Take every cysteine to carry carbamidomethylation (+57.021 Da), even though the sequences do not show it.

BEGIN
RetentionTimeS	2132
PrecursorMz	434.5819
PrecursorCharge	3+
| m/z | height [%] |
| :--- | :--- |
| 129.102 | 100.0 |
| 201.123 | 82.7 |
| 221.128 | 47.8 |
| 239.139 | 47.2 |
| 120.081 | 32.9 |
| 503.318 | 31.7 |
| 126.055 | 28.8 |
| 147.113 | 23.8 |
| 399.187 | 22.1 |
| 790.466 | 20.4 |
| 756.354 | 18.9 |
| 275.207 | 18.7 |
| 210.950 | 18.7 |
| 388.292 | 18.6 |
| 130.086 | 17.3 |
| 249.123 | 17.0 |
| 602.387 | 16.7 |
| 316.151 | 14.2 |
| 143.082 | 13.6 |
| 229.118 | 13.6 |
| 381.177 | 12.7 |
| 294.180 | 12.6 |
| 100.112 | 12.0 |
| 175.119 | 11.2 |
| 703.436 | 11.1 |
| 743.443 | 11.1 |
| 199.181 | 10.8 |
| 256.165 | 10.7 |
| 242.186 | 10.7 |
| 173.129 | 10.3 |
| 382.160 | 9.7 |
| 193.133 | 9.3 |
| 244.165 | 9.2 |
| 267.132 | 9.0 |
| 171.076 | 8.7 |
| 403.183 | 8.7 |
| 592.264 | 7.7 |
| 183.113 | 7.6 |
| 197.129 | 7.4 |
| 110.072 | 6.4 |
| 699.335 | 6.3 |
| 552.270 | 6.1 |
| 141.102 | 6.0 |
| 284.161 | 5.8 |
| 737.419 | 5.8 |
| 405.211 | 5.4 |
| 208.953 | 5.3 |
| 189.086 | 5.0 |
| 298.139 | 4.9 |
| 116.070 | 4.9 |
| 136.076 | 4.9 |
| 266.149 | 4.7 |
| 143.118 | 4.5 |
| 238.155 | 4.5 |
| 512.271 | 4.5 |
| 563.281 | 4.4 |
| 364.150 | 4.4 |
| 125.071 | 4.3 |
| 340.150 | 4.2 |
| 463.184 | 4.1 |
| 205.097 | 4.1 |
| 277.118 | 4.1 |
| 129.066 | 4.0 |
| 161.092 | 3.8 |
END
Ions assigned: y1 +K = 147.113 | y2 +K = 275.207 | y3 +L = 388.292 | y4 +D = 503.318 | y5 +V = 602.387 | y6 +T = 703.436 | y7 +S = 790.466 | b1 +[Acetyl]-Q = 171.076 | b2 +I = 284.161 | b3 +D = 399.187 | b4 +L = 512.271 | y1-H2O = 129.102 | y1-NH3 = 130.086 | b2-H2O = 266.149 | b2-NH3 = 267.132 | b3-H2O = 381.177 | b3-NH3 = 382.160 | a1 = 143.082 | a2 = 256.165 | internal DLS-H2O = 298.139 | internal DLS = 316.151 | internal STVD = 403.183
Best hit: [Acetyl]-QIDLSTVDLKK [near certain]
PTMs: acetylation on the N-terminus | Chemical formula: C57H100N14O20 | Cleavages seen: 10 of 10 | From protein: Mesencephalic astrocyte-derived neurotrophic factor (MANF, P55145) | Position in protein: 124-134 | Taxon: Homo sapiens

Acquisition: The sample was taken from Homo sapiens. Recorded for this sample: material: ejaculated spermatozoa. The digesting enzyme was trypsin. The technique used to fragment the peptides was HCD.